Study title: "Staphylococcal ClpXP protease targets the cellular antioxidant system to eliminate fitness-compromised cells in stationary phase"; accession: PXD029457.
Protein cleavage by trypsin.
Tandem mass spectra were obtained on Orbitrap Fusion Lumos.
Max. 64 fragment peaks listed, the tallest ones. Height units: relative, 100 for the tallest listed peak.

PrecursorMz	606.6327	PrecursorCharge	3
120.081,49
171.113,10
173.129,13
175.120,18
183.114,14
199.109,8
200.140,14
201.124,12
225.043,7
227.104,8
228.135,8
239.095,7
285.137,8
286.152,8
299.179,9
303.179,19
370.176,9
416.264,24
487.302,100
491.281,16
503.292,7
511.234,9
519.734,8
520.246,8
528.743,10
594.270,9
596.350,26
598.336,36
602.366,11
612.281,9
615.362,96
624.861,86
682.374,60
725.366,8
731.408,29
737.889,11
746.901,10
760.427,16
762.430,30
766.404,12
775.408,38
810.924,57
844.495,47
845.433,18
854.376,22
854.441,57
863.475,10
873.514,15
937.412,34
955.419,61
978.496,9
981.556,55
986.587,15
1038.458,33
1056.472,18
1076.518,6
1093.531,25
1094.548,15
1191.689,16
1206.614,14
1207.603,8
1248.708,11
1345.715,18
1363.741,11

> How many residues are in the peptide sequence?
A total of 15 residues.

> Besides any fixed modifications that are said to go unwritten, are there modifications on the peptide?
No, none to report.

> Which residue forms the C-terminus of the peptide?
The residue is arginine (R).

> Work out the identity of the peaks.
y1 +R = 175.120 | y2 +Q = 303.179 | y3 +I = 416.264 | y4 +A = 487.302 | y5 +Q = 615.362 | y6 +F = 762.430 | y7 +T = 863.475 | y8 +D = 978.496 | y9 +D = 1093.531 | y10 +I = 1206.614 | b2 +TP = 199.109 | b5 +EFH = 612.281 | b6 +I = 725.366 | b8 +DD = 955.419 | b9 +T = 1056.472 | b9^2 = 528.743 | y2-17 = 286.152 | y5-17 = 598.336 | y9-17 = 1076.518 | b5-18 = 594.270 | b8-18 = 937.412 | b9-18 = 1038.458 | b9-18^2 = 519.734 | a2 = 171.113 | internal-PE = 227.104 | internal-FH = 285.137 | internal-PEFH = 511.234 | Imm-F = 120.081

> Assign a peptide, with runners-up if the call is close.
TPEFHIDDTFQAIQR (99%)

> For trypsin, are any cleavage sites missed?
No missed cleavages.

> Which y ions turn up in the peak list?
y1, y2, y3, y4, y5, y6, y7, y8, y9 and y10.

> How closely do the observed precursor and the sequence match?
The calculated value is m/z 606.6321, and the resulting error is +1.0 ppm.

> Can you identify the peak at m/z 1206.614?
mz=1206.614; ion=y10; description=the last 10 residues (IDDTFQAIQR), charge 1+